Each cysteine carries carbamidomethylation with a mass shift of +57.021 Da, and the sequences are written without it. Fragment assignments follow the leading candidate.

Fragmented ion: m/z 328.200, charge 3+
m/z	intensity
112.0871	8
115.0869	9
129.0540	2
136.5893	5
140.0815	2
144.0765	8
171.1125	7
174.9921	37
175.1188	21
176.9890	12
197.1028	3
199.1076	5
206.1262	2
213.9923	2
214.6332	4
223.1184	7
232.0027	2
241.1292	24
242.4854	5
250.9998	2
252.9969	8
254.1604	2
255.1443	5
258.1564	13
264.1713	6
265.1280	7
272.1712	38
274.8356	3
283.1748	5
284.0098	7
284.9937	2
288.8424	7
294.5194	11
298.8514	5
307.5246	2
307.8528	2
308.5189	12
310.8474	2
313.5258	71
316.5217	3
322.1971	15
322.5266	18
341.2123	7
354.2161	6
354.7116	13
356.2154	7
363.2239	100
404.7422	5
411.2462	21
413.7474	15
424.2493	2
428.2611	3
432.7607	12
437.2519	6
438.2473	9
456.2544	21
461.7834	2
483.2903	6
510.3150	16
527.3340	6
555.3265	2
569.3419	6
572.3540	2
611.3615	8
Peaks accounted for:
y1 175.12
y2 272.17
y2++ 136.59
y4 456.25
y5 569.34
y6++ 363.22
y6+++ 242.49
y7++ 413.75
b2 258.16
b4++ 264.17
b6++ 356.22
b7++ 404.74
y2-H2O 254.16
y2-NH3 255.14
y4-H2O 438.25
y6-H2O++ 354.22
y6-NH3++ 354.71
b2-NH3 241.13
b4-NH3 510.32
prec-H2O+++ 322.20
prec-NH3+++ 322.53
imm. R-NH3 112.09
Likeliest peptide: RTRLSPPR (90%)
Modifications: none
Formula: C41H75N17O11
Explained intensity: 52%
Residues whose order the peaks leave open: S5-P6

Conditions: Taxonomy: Homo sapiens. Fragmentation = HCD.